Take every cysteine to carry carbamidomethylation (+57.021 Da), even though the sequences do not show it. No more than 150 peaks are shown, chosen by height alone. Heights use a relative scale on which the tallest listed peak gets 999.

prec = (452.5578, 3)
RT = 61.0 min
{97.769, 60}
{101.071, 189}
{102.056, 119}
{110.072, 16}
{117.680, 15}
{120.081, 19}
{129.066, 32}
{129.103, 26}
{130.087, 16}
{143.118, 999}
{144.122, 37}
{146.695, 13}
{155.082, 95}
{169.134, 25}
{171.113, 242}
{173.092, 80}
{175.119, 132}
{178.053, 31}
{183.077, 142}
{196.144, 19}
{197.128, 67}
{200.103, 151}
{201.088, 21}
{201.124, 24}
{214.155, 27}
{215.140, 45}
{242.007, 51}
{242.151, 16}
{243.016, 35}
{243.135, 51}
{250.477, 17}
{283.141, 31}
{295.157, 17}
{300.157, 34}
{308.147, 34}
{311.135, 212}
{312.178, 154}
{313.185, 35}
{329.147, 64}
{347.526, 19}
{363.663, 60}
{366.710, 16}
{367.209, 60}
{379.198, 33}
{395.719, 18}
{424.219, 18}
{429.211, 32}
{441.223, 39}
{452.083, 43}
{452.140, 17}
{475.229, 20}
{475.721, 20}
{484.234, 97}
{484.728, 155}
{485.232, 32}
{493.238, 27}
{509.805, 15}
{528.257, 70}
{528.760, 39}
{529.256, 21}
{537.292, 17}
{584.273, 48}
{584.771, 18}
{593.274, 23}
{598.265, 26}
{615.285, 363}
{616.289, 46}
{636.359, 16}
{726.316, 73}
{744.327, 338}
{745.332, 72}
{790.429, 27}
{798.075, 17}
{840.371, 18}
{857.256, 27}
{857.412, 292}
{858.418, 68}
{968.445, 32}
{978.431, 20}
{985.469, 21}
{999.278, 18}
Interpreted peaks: 175.119 (y1 +R); 312.178 (y2 +H); 441.223 (y3 +E); 528.257 (y4 +S); 615.285 (y5 +S); 308.147 (y5++); 744.327 (y6 +E); 857.412 (y7 +L); 429.211 (y7++); 985.469 (y8 +Q); 493.238 (y8++); 593.274 (y10++ +EA); 171.113 (b2 +GL); 300.157 (b3 +E); 295.157 (y2-NH3); 598.265 (y5-NH3); 726.316 (y6-H2O); 363.663 (y6-H2O++); 968.445 (y8-NH3); 484.234 (y8-H2O++); 484.728 (y8-NH3++); 584.273 (y10-H2O++); 143.118 (a2); 173.092 (internal-EA-CO); 183.077 (internal-EA-H2O); 200.103 (internal-AQ); 201.088 (internal-EA); 214.155 (internal-QL-CO); 215.140 (internal-LE-CO); 242.151 (internal-QL); 243.135 (internal-LE); 311.135 (internal-EAQ-H2O); 313.185 (internal-AQL); 329.147 (internal-EAQ); 101.071 (imm. Q); 102.056 (imm. E); 110.072 (imm. H); 144.122 (a2 isotope); 485.232 (y8-NH3++ isotope); 529.256 (y4 isotope); 584.771 (y10-H2O++ isotope); 616.289 (y5 isotope); 745.332 (y6 isotope); 858.418 (y7 isotope)
Proposed sequence: GLEAQLESSEHR
Chance of being right: 99%
Matched intensity: 82% | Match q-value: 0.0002 | Measured neutral mass: 1354.652 Da | Residues whose order the peaks leave open: G1-L2

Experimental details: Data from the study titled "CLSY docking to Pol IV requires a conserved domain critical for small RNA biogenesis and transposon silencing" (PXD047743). Species: Arabidopsis thaliana. Digest: trypsin. Note that the instrument was Q Exactive.